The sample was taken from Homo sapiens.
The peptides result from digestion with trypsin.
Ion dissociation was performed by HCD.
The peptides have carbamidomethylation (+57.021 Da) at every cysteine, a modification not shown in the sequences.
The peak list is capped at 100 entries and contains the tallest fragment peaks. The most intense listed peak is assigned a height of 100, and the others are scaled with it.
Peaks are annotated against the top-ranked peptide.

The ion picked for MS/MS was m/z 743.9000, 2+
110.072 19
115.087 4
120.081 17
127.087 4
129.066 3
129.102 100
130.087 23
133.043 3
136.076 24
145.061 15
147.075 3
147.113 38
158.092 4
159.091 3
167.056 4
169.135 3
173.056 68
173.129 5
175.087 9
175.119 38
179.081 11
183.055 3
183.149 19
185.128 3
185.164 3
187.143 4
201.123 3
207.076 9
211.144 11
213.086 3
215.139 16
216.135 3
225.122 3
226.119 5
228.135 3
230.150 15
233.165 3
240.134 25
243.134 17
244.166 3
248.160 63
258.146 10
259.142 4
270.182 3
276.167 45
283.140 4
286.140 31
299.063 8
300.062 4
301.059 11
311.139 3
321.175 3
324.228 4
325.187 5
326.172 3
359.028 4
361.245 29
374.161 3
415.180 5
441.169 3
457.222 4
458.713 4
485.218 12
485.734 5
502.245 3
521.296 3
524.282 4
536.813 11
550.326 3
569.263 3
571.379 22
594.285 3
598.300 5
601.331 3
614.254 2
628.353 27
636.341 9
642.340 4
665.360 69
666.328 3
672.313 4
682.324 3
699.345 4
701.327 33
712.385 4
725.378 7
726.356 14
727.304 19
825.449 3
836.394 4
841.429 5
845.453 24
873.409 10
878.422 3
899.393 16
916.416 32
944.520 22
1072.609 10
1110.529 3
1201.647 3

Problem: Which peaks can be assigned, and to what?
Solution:
- 147.11: y1 +K
- 248.16: y2 +T
- 361.25: y3 +I
- 571.38: y5 +PI
- 845.45: y7 +CN
- 944.52: y8 +V
- 1072.61: y9 +K
- 536.81: y9(2+)
- 1201.65: y10 +E
- 601.33: y10(2+)
- 173.06: b1 +[Carbamyl]-E
- 286.14: b2 +L
- 415.18: b3 +E
- 642.34: b5 +KV
- 916.42: b7 +CN
- 458.71: b7(2+)
- 129.10: y1-H2O
- 130.09: y1-NH3
- 230.15: y2-H2O
- 899.39: b7-NH3
- 145.06: a1
- 258.15: a2
- 324.23: int. PII
- 325.19: int. NPI
- 485.22: int. CNPI
- 502.25: int. KVCN
- 133.04: imm C(cam)

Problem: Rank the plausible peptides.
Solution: [Carbamyl]-ELEKVCNPIITK
ID confidence: confident, 99%
Next best: none

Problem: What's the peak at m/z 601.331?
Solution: What appears at m/z 601.331 is y10(2+), namely the last 10 residues (EKVCNPIITK), charge 2+.

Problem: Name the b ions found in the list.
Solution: b1, b2, b3, b5 and b7.

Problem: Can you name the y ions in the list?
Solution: y1, y2, y3, y5, y7, y8, y9 and y10.

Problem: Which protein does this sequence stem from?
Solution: Heat shock cognate 71 kDa protein (HSPA8, P11142), residues 598 to 609.